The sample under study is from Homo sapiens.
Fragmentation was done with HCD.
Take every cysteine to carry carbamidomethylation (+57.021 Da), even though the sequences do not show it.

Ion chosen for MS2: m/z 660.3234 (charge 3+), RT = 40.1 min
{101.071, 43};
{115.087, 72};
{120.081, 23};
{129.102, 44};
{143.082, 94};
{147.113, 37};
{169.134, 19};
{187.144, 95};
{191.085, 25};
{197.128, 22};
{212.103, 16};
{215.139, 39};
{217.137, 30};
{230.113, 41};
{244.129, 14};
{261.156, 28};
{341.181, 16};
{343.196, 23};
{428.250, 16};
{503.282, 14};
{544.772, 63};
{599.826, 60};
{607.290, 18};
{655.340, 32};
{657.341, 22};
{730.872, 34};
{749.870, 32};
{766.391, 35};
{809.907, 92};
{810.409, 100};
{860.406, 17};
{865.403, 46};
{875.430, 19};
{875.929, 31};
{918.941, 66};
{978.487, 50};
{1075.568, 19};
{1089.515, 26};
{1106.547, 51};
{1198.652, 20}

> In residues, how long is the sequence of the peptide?
The peptide is 18 residues long.

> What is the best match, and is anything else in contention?
AASMSAFDPLKNQDEINK, probability 0.99

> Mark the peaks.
[(810.409, "y14^2+i"), (143.082, "b2"), (809.907, "y14^2"), (115.087, "a2"), (918.941, "y16^2"), (599.826, "y10^2"), (129.102, "y1-H2O"), (101.071, "imm. Q"), (230.113, "b3"), (147.113, "y1"), (766.391, "y13^2"), (730.872, "y12^2"), (875.929, "y15^2+i"), (261.156, "y2"), (120.081, "imm. F"), (657.341, "y11^2"), (1198.652, "y10"), (875.430, "y15^2"), (860.406, "y7"), (212.103, "b3-H2O"), (244.129, "y2-NH3"), (503.282, "y4")]

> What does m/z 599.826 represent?
The peak at m/z 599.826 is assigned to y10^2, which represents the last 10 residues (PLKNQDEINK), charge 2+.

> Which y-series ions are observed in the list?
y1, y2, y4, y7, y10, y11, y12, y13, y14, y15 and y16.